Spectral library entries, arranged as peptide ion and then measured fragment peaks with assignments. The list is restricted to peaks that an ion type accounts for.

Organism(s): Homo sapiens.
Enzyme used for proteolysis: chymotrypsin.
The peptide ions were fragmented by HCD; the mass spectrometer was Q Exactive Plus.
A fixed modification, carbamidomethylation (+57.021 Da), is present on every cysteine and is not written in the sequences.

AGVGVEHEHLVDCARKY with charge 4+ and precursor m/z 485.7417
-----
#1 101.071: 11 a2
#2 102.055: 5 immonium E
#3 110.072: 13 immonium H
#4 129.066: 14 b2
#5 129.102: 100 internal-GV-CO
#6 136.076: 39 immonium Y
#7 157.097: 21 internal-GV
#8 182.081: 14 y1
#9 200.139: 3 a3
#10 214.119: 4 internal-GVG
#11 228.134: 5 b3
#12 249.098: 5 internal-EH-H2O
#13 267.108: 9 internal-EH
#14 349.176: 11 y5^2
#15 396.148: 3 internal-EHE
#16 406.693: 5 y6^2
#17 423.197: 7 internal-GVEH
#18 456.223: 6 y7^2
#19 476.566: 7 y11^3
#20 512.764: 6 y8^2
#21 517.254: 6 internal-HEHL
#22 519.579: 8 y12^3
#23 533.206: 3 internal-EHEH
#24 537.317: 5 y4
#25 552.603: 8 y13^3
#26 552.937: 9 y13^3 iso1
#27 571.610: 61 y14^3
#28 581.296: 8 y9^2
#29 604.631: 5 y15^3
#30 604.966: 7 y15^3 iso1
#31 623.643: 7 y16^3
#32 636.805: 3 y10-H2O^2
#33 645.817: 7 y10^2
#34 697.342: 19 y5
#35 714.345: 18 y11^2
#36 769.860: 12 y12-H2O^2
#37 778.866: 23 y12^2
#38 807.372: 4 b15-NH3^2
#39 812.370: 40 y6
#40 848.397: 3 y14-NH3^2
#41 856.911: 31 y14^2
#42 911.438: 23 y7
#43 1024.521: 9 y8
#44 1161.581: 7 y9
-----
Posterior probability: 99%

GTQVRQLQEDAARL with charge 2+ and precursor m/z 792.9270
-----
#1 101.071: 13 immonium Q
#2 102.055: 3 immonium E
#3 269.125: 10 b3-H2O
#4 271.176: 10 y2-NH3
#5 287.134: 9 b3
#6 288.204: 4 y2
#7 342.216: 4 y3-NH3
#8 386.208: 4 b4
#9 430.277: 100 y4
#10 486.216: 13 internal-LQED
#11 542.303: 8 b5
#12 545.303: 18 y5
#13 578.292: 3 b10^2
#14 649.859: 4 y11^2
#15 674.349: 7 y6
#16 718.866: 4 b13-NH3^2
#17 727.378: 35 b13^2
#18 766.415: 4 b7-NH3
#19 783.436: 7 b7
#20 783.921: 33 parent-H2O^2
#21 784.415: 49 parent-NH3^2
#22 802.407: 10 y7
#23 911.503: 10 b8
#24 915.489: 9 y8
#25 1040.541: 14 b9
#26 1043.549: 14 y9
#27 1138.562: 3 b10-NH3
#28 1155.575: 85 b10
#29 1182.616: 14 y10-NH3
#30 1226.597: 4 b11
#31 1281.669: 6 y11-NH3
#32 1297.647: 8 b12
-----
Posterior probability: 99%

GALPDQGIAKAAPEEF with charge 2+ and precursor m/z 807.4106
-----
#1 101.071: 42 a2
#2 102.055: 19 immonium E
#3 120.081: 100 immonium F
#4 166.086: 29 y1
#5 242.150: 23 b3
#6 277.118: 86 y2-H2O
#7 295.131: 14 y2
#8 339.202: 23 b4
#9 341.146: 25 internal-PDQ
#10 356.146: 44 internal-PEE
#11 479.249: 64 y9-H2O^2
#12 511.254: 18 internal-PDQGI
#13 521.222: 81 y4
#14 592.261: 14 y5
#15 686.838: 54 y13^2
#16 743.389: 15 y14^2
#17 791.385: 23 y7
#18 862.427: 36 y8
#19 1032.532: 24 y10
#20 1093.598: 35 b12
#21 1143.557: 22 y11-NH3
#22 1372.680: 25 y13
-----
Posterior probability: 99%